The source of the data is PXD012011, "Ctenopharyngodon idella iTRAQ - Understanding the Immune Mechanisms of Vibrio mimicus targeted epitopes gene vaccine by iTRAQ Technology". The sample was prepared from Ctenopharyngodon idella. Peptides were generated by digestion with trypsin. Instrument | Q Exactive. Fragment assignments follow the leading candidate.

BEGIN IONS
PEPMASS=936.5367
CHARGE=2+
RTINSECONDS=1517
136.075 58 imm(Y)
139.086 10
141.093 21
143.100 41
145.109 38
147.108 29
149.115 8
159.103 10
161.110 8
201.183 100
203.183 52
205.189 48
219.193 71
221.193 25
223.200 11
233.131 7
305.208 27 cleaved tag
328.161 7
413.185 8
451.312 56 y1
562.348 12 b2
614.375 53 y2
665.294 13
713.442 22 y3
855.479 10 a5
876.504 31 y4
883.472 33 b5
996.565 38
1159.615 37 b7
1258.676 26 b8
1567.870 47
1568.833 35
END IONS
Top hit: [iTRAQ8plex]-KESYAIYVYK[iTRAQ8plex] (50%) or K[iTRAQ8plex]ESYAIYVYK[iTRAQ8plex] (45%)
Neutral mass: 1871.059 Da